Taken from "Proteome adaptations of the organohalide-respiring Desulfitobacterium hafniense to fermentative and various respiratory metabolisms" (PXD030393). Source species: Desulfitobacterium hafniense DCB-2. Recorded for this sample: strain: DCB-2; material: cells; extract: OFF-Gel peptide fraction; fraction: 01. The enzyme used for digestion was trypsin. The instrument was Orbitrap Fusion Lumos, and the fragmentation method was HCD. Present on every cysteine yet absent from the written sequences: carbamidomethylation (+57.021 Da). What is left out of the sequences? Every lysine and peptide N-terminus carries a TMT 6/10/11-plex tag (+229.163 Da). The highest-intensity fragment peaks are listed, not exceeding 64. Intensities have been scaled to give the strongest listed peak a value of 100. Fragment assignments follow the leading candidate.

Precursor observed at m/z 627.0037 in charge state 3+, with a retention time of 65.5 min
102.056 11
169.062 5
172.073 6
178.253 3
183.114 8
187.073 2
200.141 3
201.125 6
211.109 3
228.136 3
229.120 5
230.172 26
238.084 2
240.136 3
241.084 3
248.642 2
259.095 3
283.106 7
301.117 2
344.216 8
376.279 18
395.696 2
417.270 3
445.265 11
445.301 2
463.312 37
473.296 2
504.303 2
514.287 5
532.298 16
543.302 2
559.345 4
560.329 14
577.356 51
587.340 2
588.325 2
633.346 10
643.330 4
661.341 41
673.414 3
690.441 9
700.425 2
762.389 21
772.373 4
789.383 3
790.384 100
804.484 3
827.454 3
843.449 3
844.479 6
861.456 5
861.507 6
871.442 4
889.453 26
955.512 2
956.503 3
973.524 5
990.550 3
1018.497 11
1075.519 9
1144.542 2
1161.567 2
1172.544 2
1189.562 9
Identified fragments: y1 = 376.279, y2 = 463.312, y3 = 577.356, y4 = 690.441, y5 = 804.484, y6 = 861.507, y7 = 990.550, b1 = 344.216, b2 = 445.265, b3 = 532.298, b4 = 661.341, b5 = 790.384, b6 = 889.453, b7 = 1018.497, b8 = 1075.519, b9 = 1189.562, y2-H2O = 445.301, y3-H2O = 559.345, y3-NH3 = 560.329, y4-NH3 = 673.414, y6-NH3 = 844.479, y7-NH3 = 973.524, b3-H2O = 514.287, b4-H2O = 643.330, b5-H2O = 772.373, b6-H2O = 871.442, b9-NH3 = 1172.544, a2 = 417.270, a3 = 504.303, a4 = 633.346, a5 = 762.389, a6 = 861.456, a9 = 1161.567, internal EG-H2O = 169.062, internal GN = 172.073, internal EG = 187.073, internal NL-CO = 200.141, internal EV-CO = 201.125, internal EV-H2O = 211.109, internal NL = 228.136, internal EV = 229.120, internal EE-H2O = 241.084, internal EE = 259.095, internal EGN-H2O = 283.106, internal EGN = 301.117, E immonium = 102.056, whole tag = 230.172
Candidate sequences:
1. NTSEEVEGNLNSK | confident, 99%
Formula: C72[13C]8H133N19[15N]2O30
Cleavages seen: 12 of 12
From protein: Methyltransferase domain-containing protein (Dhaf_4259, B8FUJ4)
Precursor neutral mass: 1877.989 Da